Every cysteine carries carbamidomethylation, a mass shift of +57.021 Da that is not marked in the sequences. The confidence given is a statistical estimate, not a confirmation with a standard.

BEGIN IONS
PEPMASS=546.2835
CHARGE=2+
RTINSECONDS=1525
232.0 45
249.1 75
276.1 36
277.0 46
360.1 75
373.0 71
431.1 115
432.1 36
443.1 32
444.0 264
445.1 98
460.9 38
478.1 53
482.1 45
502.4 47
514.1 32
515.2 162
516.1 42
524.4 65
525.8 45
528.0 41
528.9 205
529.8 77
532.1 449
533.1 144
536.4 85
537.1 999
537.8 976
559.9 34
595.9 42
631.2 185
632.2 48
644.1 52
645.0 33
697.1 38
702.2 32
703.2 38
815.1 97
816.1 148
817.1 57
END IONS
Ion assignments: 232.0 (y2), 360.1 (y3), 431.1 (y4), 532.1 (y5), 631.2 (y6), 482.1 (y9++), 276.1 (b2), 460.9 (b4), 514.1 (y5-H2O), 515.2 (y5-NH3), 373.0 (b3-NH3), 443.1 (b4-H2O), 444.0 (b4-NH3), 537.1 (prec-H2O++), 432.1 (y4 M+1), 445.1 (b4-NH3 M+1), 516.1 (y5-NH3 M+1), 533.1 (y5 M+1), 632.2 (y6 M+1)
Proposed sequence: QFNAVTAQGR
Conf.: 99%
Elemental formula: C46H74N16O15; Mass error: +0.4 ppm; Matched intensity: 56%; Cleavages seen: 7 of 9; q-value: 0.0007; Neutral mass: 1090.552 Da

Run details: Protein digestion was performed with trypsin. Fragmentation technique: CID. Expect fragment mass errors of up to 0.5 m/z.